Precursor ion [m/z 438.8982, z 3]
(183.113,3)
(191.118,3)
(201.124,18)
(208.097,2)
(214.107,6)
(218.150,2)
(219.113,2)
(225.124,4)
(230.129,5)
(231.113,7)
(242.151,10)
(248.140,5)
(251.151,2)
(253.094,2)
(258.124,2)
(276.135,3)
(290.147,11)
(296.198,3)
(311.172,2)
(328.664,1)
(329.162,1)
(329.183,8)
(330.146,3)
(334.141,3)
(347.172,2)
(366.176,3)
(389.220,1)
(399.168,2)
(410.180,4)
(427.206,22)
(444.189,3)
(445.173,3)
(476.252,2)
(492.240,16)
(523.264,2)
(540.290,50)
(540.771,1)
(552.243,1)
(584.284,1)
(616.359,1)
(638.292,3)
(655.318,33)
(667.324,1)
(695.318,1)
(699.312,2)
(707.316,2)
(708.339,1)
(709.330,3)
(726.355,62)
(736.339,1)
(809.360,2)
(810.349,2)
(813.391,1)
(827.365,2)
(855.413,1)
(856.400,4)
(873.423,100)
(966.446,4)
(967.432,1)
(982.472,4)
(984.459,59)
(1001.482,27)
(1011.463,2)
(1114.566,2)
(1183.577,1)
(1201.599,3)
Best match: ISLQFADLHDR
P(correct): 0.50
Alternative assignments: ISIQFADLHDR [0.50]
Marked peaks for the leading candidate: 183.113 [b2-H2O]; 191.118 [int FA-CO]; 201.124 [b2]; 214.107 [y3++]; 219.113 [int FA]; 242.151 [int LQ]; 248.140 [int QF-CO]; 251.151 [int LH]; 253.094 [int HD]; 276.135 [int QF]; 290.147 [y2]; 296.198 [b3-H2O]; 311.172 [int SLQ-H2O]; 329.183 [int SLQ]; 334.141 [int FAD]; 347.172 [int QFA]; 366.176 [int DLH]; 389.220 [int LQF]; 410.180 [y3-NH3]; 427.206 [y3]; 476.252 [int SLQF]; 492.240 [y8-H2O++]; 523.264 [y4-NH3]; 540.290 [y4]; 638.292 [y5-NH3]; 655.318 [y5]; 708.339 [y6-H2O]; 709.330 [y6-NH3]; 726.355 [y6]; 855.413 [y7-H2O]; 856.400 [y7-NH3]; 873.423 [y7]; 984.459 [y8-NH3]; 1001.482 [y8]; 1114.566 [y9]; 1201.599 [y10]

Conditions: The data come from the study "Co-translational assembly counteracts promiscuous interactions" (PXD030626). organism=Saccharomyces cerevisiae. Experimental condition: material: affinity pull-down eluate. Enzyme used for proteolysis: trypsin. The measurements were made on Orbitrap Fusion Lumos. Multiply charged fragments may be listed at their singly charged m/z, since the data were charge-deconvoluted.